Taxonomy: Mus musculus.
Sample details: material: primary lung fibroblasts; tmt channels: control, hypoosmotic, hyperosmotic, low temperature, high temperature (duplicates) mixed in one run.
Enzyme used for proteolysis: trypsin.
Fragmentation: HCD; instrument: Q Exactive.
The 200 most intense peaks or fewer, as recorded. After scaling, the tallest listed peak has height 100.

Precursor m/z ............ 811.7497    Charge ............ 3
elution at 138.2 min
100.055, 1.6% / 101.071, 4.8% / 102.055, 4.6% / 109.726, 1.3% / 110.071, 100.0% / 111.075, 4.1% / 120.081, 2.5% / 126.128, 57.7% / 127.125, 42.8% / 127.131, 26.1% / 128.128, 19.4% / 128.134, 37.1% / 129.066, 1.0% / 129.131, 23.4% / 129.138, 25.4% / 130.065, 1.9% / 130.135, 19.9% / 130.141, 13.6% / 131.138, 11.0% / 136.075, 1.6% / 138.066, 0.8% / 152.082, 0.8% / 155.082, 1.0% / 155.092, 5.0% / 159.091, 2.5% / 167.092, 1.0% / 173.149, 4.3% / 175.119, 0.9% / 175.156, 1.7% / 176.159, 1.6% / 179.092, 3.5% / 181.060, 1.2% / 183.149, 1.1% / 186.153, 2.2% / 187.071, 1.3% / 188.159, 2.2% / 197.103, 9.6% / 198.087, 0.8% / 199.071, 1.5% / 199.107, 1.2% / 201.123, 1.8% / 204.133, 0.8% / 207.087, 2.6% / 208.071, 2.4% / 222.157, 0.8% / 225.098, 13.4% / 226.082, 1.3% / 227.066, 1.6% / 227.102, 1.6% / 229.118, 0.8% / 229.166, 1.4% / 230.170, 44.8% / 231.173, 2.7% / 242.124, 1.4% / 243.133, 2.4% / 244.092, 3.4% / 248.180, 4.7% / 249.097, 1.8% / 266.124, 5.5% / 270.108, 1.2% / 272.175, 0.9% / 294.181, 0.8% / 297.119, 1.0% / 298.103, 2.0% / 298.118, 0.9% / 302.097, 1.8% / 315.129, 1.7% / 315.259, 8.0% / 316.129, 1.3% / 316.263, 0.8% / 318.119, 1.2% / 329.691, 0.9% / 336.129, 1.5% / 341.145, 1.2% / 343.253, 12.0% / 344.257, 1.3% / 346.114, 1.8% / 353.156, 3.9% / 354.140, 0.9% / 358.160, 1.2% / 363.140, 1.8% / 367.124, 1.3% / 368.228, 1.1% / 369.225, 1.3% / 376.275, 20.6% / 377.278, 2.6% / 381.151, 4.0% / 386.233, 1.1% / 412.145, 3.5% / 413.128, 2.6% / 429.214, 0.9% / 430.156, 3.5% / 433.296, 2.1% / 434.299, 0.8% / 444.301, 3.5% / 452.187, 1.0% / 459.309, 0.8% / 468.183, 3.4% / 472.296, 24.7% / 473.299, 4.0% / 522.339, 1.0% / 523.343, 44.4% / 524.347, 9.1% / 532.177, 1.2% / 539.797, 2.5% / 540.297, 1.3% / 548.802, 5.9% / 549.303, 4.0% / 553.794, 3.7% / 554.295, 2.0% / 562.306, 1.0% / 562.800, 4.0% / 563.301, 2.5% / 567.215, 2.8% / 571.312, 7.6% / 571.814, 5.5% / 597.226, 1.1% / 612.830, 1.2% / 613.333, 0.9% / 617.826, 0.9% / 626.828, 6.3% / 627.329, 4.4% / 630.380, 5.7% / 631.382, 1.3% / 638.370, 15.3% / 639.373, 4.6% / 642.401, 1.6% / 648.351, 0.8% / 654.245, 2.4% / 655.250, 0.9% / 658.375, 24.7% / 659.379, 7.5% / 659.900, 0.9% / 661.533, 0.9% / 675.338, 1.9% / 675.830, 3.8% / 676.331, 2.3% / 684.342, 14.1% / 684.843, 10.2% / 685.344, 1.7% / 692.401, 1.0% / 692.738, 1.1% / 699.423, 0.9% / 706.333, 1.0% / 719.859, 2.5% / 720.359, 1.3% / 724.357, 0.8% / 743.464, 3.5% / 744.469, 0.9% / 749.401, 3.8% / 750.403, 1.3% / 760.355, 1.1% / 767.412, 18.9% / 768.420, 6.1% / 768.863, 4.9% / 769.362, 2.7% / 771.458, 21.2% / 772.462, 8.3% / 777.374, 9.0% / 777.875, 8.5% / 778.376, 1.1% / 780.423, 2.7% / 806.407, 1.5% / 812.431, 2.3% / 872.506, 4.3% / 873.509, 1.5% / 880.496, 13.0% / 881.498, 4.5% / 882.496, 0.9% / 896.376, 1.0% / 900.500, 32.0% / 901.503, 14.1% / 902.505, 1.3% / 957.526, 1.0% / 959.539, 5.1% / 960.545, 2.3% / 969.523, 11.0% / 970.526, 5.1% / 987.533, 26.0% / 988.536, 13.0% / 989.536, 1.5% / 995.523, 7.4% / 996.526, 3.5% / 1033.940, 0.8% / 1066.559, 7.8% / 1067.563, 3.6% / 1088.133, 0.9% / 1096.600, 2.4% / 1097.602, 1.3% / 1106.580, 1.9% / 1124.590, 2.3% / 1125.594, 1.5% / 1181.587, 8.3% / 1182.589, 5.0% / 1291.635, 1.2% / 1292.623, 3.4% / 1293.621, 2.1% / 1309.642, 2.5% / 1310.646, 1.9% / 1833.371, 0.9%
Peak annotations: y1 +K(tmt) (376.275); y2 +F (523.343); y3 +D (638.370); y4 +E (767.412); y5 +I (880.496); y6 +D (995.523); y7 +A (1066.559); y8 +D (1181.587); y9 +Q (1309.642); b1 +(tmt)-I (343.253); b2 +E (472.296); b3 +W (658.375); b4 +L (771.458); b5 +E (900.500); b6 +S (987.533); b7 +H (1124.590); b7++ (562.800); b8++ +Q (626.828); b9++ +D (684.342); b10++ +A (719.859); b11++ +D (777.374); y4-H2O (749.401); y9-H2O (1291.635); y9-NH3 (1292.623); b6-H2O (969.523); b7-H2O (1106.580); b7-H2O++ (553.794); b8-H2O++ (617.826); b9-H2O++ (675.338); b9-NH3++ (675.830); b11-NH3++ (768.863); a1 (315.259); a2 (444.301); a3 (630.380); a4 (743.464); a5 (872.506); a6 (959.539); a7 (1096.600); internal-DA (187.071); internal-SH-CO (197.103); internal-DI-CO (201.123); internal-SH-H2O (207.087); internal-SH (225.098); internal-DI (229.118); internal-LE (243.133); internal-QD (244.092); internal-HQ (266.124); internal-EW-H2O (298.118); internal-DAD (302.097); internal-QDA (315.129); internal-EW (316.129); internal-ESH-H2O (336.129); internal-SHQ (353.156); internal-ESH (354.140); internal-DIE (358.160); internal-HQD (381.151); internal-EWL (429.214); internal-QDAD (430.156); internal-HQDA (452.187); internal-SHQD (468.183); Q immonium (101.071); E immonium (102.055); H immonium (110.071); F immonium (120.081); W immonium (159.091); tag ion (230.170); reporter (126.128); reporter (127.125); reporter (127.131); reporter (128.128); reporter (128.134); reporter (129.131); reporter (129.138); reporter (130.135); reporter (130.141); reporter (131.138); H immonium isotope (111.075); tag ion isotope (231.173); a1 isotope (316.263); b1 isotope (344.257); y1 isotope (377.278); b2 isotope (473.299); y2 isotope (524.347); b7-H2O++ isotope (554.295); b7++ isotope (563.301); b8++ isotope (627.329); a3 isotope (631.382); y3 isotope (639.373); b3 isotope (659.379); b9-NH3++ isotope (676.331); b9++ isotope (684.843); b9++ 2nd isotope (685.344); b10++ isotope (720.359); a4 isotope (744.469); y4-H2O isotope (750.403); y4 isotope (768.420); b11-NH3++ isotope (769.362); b4 isotope (772.462); b11++ isotope (777.875); b11++ 2nd isotope (778.376); a5 isotope (873.509); y5 isotope (881.498); y5 2nd isotope (882.496); b5 isotope (901.503); b5 2nd isotope (902.505); a6 isotope (960.545); b6-H2O isotope (970.526); b6 isotope (988.536); b6 2nd isotope (989.536); y6 isotope (996.526); y7 isotope (1067.563); a7 isotope (1097.602); b7 isotope (1125.594); y8 isotope (1182.589); y9-NH3 isotope (1293.621); y9 isotope (1310.646)
Likeliest peptide: (tmt)-IEWLESHQDADIEDFK(tmt)
Probability: 99%
Precursor mass error: +0.3 ppm; Share of listed intensity explained: 88%; Protein match: Endoplasmic reticulum chaperone BiP (Hspa5, P20029); Position in protein: 603-618; Organism: Mus musculus